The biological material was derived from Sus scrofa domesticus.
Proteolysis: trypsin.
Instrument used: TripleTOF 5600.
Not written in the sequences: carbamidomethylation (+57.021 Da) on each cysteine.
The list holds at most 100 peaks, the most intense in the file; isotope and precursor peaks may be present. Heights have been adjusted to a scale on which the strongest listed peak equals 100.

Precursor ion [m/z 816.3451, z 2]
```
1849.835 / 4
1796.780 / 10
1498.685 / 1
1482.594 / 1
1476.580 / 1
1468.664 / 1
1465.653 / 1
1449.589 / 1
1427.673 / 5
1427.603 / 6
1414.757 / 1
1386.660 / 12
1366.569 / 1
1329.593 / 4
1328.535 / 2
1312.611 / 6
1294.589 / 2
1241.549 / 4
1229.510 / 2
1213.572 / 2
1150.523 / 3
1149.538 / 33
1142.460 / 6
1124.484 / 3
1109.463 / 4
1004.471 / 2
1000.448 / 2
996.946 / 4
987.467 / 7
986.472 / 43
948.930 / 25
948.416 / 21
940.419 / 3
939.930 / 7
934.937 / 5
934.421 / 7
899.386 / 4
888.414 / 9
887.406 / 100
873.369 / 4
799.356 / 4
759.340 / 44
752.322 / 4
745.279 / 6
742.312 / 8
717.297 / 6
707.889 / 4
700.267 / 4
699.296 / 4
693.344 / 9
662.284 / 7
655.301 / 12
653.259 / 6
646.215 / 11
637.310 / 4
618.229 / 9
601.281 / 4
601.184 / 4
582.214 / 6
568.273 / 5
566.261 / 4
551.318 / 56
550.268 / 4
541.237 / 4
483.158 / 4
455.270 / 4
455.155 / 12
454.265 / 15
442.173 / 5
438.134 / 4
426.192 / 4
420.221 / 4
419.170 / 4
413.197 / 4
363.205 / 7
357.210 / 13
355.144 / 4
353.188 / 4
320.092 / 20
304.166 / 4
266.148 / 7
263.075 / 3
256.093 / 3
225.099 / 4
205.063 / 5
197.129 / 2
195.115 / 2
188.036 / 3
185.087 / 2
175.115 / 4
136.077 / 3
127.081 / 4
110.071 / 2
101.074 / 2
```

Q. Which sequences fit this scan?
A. GM[Oxidation]DYYVAGPPCTER (99%)

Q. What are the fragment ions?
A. 136.077: imm Y, 195.115: internal PP, 205.063: b2, 256.093: b3-CH4SO, 304.166: y2, 320.092: b3, 355.144: internal PPC, 483.158: b4, 566.261: y10-H2O^2, 646.215: b5, 662.284: y5, 717.297: a6, 742.312: y6-NH3, 745.279: b6, 752.322: b7-CH4SO, 759.340: y6, 799.356: y7-NH3, 887.406: y8, 888.414: y8 isotope, 986.472: y9, 987.467: y9 isotope, 1149.538: y10, 1294.589: y11-H2O, 1312.611: y11, 1328.535: b12, 1427.603: y12

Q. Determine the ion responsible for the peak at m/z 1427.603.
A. m/z 1427.603 is labelled y12, which refers to the last 12 residues (DYYVAGPPCTER), charge 1+.